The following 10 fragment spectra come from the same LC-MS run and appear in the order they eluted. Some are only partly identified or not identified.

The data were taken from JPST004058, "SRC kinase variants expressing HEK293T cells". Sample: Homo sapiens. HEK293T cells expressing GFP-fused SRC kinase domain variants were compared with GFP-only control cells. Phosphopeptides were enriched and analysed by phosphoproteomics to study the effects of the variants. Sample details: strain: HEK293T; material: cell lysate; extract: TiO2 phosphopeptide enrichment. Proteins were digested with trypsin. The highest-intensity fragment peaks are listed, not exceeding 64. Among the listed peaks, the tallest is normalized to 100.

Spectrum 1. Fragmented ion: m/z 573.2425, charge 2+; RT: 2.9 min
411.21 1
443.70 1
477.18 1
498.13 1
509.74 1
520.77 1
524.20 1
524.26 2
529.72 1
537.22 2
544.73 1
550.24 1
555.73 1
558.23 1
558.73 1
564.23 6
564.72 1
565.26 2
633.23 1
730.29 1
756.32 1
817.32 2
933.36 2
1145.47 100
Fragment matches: 633.23 y4, 730.29 y5, 817.32 y6, 544.73 y8^2+, 477.18 b8-H2O^2+, 524.26 parent-H3PO4^2+, 564.23 parent-H2O^2+, 564.72 parent-NH3^2+, 1145.47 parent
First choice: GRDSPY[Phospho]QSR
How sure: moderate
Runners-up: GRDSPYQS[Phospho]R - very weak
Positional isomers that this scan does not fully resolve.

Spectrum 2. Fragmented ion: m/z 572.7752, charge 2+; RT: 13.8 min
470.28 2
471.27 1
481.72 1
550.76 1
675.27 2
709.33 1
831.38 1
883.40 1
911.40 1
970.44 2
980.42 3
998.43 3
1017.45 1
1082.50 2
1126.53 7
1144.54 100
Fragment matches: 675.27 y5, 831.38 y6, 470.28 b4, 911.40 b7, 998.43 b8, 980.42 b8-H2O, 970.44 a8, 1144.54 parent
First choice: ALERPY[Phospho]TSK
How sure: strong
Modifications: phosphorylation on Y6; Molecular formula: C47H78N13O18P; Precursor mass error: +2.9 ppm; Order not fixed by the main ion series: A1-E3, P5-T7

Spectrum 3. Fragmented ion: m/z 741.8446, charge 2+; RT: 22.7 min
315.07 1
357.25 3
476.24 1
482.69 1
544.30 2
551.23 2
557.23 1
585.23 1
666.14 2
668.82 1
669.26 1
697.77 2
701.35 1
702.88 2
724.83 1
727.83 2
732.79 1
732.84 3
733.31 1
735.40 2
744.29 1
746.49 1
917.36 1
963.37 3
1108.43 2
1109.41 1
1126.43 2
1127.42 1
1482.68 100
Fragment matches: 357.25 y3, 735.40 y6, 963.37 b7, 1126.43 b8, 1108.43 b8-H2O, 1109.41 b8-NH3, 732.84 parent-H2O^2+, 1482.68 parent
First choice: YRGQY[Phospho]NTYPIK
How sure: moderate
Runners-up: Y[Phospho]RGQYNTYPIK - very weak
Positional isomers that this scan does not fully resolve.

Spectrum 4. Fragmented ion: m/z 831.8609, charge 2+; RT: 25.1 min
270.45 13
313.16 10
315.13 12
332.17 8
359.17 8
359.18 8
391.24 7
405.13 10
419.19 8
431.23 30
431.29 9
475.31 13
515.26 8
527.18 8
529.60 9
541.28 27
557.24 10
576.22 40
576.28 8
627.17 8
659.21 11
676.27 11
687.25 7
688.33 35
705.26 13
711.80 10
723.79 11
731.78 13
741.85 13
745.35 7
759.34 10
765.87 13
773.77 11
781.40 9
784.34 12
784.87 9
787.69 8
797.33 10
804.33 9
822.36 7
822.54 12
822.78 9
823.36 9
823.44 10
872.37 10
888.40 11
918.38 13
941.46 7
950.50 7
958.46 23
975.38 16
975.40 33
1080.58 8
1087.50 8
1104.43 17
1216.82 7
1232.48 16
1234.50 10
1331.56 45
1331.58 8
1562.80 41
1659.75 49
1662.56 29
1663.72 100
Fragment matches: 576.22 y4, 705.26 y5, 804.33 y6, 918.38 y7, 975.40 y8, 1104.43 y9, 1232.48 y10, 1331.56 y11, 332.17 b3, 431.23 b4, 688.33 b6, 745.35 b7, 958.46 b9, 1087.50 b10, 687.25 y5-H2O, 541.28 b5-H2O, 941.46 b9-NH3, 823.36 parent-NH3^2+, 315.13 int(QEG), 359.17 int(MVQ)
First choice: TVMVQEGNVESAY[Phospho]R
How sure: very strong
Modifications: phosphorylation on Y13; Molecular formula: C66H108N19O27PS; Precursor mass error: -2.9 ppm; Order not fixed by the main ion series: T1-M3, S11-R14

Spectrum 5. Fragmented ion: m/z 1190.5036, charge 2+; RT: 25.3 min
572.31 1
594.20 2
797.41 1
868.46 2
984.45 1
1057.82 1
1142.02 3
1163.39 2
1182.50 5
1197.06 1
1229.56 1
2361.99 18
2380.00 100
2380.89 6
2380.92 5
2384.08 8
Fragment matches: 572.31 y6, 868.46 y9, 1229.56 y12, 984.45 b9, 2380.00 parent
First choice: EHYPVSSPSS[Phospho]PS[Phospho]PPAQPGGVSR
How sure: weak
Runners-up: EHYPVSS[Phospho]PSSPS[Phospho]PPAQPGGVSR - very weak; EHY[Phospho]PVSSPSSPS[Phospho]PPAQPGGVSR - very weak
Positional isomers that this scan does not fully resolve.

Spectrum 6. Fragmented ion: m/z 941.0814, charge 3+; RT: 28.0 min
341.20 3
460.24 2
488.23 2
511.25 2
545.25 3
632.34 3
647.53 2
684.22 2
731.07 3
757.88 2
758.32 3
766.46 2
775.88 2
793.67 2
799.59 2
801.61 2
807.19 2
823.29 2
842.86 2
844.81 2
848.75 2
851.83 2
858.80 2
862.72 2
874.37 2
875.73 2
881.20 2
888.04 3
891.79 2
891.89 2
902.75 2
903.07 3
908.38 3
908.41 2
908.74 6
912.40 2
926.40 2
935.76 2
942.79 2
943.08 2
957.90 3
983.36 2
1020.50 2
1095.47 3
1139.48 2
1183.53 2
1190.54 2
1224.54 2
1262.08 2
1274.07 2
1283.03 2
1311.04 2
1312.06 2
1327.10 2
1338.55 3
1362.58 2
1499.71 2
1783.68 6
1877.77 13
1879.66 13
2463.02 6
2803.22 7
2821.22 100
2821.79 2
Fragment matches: 851.83 y15^2+, 957.90 y17^2+, 1095.47 y20^2+, 2463.02 y23, 1311.04 y25^2+, 488.23 b5, 545.25 b6, 1020.50 b11, 1262.08 y25-H3PO4^2+, 908.41 parent-H3PO4^3+, 2821.22 parent, 908.74 parent-H3PO4^3+ M+1
First choice: VTGTEGSSSTLVDY[Phospho]TSTSSTGGS[Phospho]PVRK
How sure: very weak
Runners-up: VTGTEGSSSTLVDYTS[Phospho]TSSTGGS[Phospho]PVRK - very weak; VTGTEGSSSTLVDYTSTSS[Phospho]TGGS[Phospho]PVRK - very weak; VTGTEGSSSTLVDYTSTS[Phospho]STGGS[Phospho]PVRK - very weak
Positional isomers that this scan does not fully resolve.

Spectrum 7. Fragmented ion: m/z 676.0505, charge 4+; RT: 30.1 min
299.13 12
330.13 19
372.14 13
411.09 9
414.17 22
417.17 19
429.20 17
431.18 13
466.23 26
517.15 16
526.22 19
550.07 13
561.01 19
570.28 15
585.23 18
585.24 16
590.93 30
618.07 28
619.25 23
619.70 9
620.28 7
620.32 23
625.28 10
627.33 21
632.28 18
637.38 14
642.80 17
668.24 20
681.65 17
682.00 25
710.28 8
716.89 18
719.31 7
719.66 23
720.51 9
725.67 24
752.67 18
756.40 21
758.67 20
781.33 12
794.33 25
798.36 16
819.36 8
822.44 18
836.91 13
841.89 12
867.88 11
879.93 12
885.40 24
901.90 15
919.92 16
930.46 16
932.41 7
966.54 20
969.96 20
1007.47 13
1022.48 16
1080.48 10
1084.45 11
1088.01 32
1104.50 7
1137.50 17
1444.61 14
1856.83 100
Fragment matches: 798.36 y14^2+, 841.89 y15^2+, 885.40 y16^2+, 1856.83 y17, 681.65 y19^3+, 429.20 b4, 879.93 y17-H3PO4^2+, 919.92 y17-H2O^2+, 1088.01 y21-H3PO4^2+, 526.22 b5-H2O, 431.18 int(LDDS)
First choice: EDALDDSVSSSSVHAS[Phospho]PLASS[Phospho]PVRK
How sure: very weak
Runners-up: EDALDDSVSSSSVHASPLAS[Phospho]S[Phospho]PVRK - very weak; EDALDDSVSSSSVHAS[Phospho]PLAS[Phospho]SPVRK - very weak
Positional isomers that this scan does not fully resolve.

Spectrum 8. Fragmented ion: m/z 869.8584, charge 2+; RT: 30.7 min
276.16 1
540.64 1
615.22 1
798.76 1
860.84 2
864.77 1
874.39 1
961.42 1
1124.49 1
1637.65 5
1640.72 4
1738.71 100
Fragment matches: 276.16 y2, 874.39 y6, 961.42 y7, 1124.49 y8, 1637.65 y13, 615.22 b6, 860.84 parent-H2O^2+, 1738.71 parent
First choice: TPEDGDYSY[Phospho]EIIEK
How sure: strong
Modifications: phosphorylation on Y9; Molecular formula: C73H108N15O32P; Precursor mass error: +0.0 ppm; Order not fixed by the main ion series: P2-D6, Y9-I12, E13-K14

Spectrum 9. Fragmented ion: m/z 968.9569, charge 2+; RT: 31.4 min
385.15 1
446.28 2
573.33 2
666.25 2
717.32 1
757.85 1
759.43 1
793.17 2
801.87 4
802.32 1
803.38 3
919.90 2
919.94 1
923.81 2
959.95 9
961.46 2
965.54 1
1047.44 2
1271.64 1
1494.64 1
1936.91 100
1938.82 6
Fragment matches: 573.33 y5, 1271.64 y11, 757.85 y12^2+, 666.25 b5, 959.95 parent-H2O^2+, 1936.91 parent
First choice: HATIY[Phospho]PTEEELQAVQK
How sure: weak

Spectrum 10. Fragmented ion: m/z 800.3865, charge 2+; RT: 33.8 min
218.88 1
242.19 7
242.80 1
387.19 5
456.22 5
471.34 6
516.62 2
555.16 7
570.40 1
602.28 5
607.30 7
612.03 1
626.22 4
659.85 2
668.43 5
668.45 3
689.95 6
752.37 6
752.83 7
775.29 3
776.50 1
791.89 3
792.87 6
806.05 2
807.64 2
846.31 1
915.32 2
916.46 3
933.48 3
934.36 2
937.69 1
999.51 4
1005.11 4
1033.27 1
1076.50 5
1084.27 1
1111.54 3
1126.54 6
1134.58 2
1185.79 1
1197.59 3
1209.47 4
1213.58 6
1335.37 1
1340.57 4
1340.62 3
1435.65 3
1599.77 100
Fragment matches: 668.43 y6, 1126.54 y9, 1213.58 y10, 607.30 y10^2+, 387.19 b4, 602.28 b6, 1340.57 b12, 915.32 b8-NH3, 1209.47 b11-H2O, 1435.65 b13-H2O, 1599.77 parent
First choice: LGSESQY[Phospho]SPTPLLK
How sure: weak
Runners-up: LGSESQYS[Phospho]PTPLLK - weak
Positional isomers that this scan does not fully resolve.